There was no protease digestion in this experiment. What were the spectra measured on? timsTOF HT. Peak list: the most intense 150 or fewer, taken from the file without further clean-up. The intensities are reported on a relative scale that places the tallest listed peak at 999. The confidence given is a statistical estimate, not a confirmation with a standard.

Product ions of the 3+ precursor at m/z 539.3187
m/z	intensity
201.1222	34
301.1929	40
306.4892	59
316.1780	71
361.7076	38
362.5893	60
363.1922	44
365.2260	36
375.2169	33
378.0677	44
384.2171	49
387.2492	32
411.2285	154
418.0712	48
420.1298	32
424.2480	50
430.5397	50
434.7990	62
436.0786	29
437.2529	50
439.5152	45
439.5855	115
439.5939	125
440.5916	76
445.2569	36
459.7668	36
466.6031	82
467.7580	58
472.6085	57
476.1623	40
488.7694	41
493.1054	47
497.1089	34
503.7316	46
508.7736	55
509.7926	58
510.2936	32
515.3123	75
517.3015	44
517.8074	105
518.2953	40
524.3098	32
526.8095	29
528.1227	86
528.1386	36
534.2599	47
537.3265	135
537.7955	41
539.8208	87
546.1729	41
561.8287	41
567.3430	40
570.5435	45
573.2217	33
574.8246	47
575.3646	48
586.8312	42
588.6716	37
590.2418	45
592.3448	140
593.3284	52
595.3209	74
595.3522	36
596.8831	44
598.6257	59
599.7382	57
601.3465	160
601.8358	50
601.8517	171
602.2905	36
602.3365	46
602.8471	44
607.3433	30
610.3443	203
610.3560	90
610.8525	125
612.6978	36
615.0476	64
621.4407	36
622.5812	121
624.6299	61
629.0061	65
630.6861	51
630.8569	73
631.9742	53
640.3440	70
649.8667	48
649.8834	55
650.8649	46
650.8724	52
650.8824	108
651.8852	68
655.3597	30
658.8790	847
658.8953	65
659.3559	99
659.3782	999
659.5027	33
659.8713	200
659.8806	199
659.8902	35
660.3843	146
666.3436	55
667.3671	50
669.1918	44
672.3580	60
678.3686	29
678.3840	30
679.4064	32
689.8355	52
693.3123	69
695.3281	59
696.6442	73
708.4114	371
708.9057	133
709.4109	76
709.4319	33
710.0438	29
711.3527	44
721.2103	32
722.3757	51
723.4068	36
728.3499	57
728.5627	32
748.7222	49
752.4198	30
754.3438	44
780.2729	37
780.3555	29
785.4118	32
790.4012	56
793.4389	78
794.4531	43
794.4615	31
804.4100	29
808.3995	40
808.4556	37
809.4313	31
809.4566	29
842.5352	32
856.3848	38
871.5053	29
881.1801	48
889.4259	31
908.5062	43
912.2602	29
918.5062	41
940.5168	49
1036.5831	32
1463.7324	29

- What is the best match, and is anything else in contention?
  SIVPALEIANAHRKP (prob. 99%)

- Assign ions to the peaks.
  y12^2 13C	659.3782
y12^2	658.8790
y13^2	708.4114
y11^2	610.3443
y12^2 13C2	659.8806
y11-H2O^2 13C	601.8517
y11-H2O^2	601.3465
y12^2 13C3	660.3843
y4	537.3265
y12^3	439.5855
y7	793.4389
y13^3	472.6085
y11-NH3^2	601.8358
y12-H2O^2	649.8667
y10^2	574.8246
y11-NH3^2 13C	602.3365
y9^2	518.2953
y6^2	361.7076
y8-NH3^2	445.2569
b2	201.1222
int(PALEI)	524.3098
b13-NH3^2	678.3840